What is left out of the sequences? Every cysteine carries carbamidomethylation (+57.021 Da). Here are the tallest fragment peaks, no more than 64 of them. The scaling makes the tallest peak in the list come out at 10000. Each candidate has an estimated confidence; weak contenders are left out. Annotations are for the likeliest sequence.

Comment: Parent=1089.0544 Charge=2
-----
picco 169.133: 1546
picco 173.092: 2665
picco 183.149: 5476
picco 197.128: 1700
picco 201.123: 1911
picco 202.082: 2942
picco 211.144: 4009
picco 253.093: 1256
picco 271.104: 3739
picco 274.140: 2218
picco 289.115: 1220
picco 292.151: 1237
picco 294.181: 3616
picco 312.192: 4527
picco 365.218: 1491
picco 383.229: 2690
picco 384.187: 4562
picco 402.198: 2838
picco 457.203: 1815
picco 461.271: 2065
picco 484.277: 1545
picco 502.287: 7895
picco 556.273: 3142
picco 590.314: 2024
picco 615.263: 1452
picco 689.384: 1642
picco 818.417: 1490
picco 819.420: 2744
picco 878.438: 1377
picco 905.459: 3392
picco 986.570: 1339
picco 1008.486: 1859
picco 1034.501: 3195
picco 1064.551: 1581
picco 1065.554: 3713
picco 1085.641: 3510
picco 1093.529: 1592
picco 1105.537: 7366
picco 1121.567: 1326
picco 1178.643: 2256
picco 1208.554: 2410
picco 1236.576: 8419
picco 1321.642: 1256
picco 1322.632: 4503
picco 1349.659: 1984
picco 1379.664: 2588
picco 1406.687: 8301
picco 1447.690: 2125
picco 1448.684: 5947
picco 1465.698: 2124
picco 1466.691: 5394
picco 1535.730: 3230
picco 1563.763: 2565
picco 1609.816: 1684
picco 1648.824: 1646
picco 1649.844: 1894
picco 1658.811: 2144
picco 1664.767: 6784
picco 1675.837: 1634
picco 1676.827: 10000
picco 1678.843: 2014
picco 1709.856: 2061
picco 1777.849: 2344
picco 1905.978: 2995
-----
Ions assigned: 292.151 y3 +TAT | 502.287 y5 +PI | 457.203 b4 | 556.273 b5 +V | 1093.529 b10 | 1208.554 b11 +D | 1321.642 b12 +I | 1465.698 b14 +GS | 1675.837 b16 +PL | 173.092 y2-H2O | 274.140 y3-H2O | 484.277 y5-H2O | 1447.690 b14-H2O | 1448.684 b14-NH3 | 1658.811 b16-NH3 | 878.438 b17-NH3++ | 201.123 a2 | 294.181 int(PIT-H2O) | 312.192 int(PIT) | 383.229 int(PITA)
Proposed sequence: DLNNVLETGHDIGSPLPITAT 90%
Mods: none
Precursor mass error: -3.2 ppm
Intensity explained: 28%
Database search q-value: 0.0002
Neutral mass: 2176.094 Da
Order not shown by the fragments: D1-N4, L6-H10, G13-S14, P15-L16, P17-I18, T19-T21

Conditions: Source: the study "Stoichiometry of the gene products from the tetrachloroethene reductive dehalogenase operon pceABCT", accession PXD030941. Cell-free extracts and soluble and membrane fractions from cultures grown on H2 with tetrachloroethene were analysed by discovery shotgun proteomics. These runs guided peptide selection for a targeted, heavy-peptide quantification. Digested with trypsin. Measured on Orbitrap Exploris 480.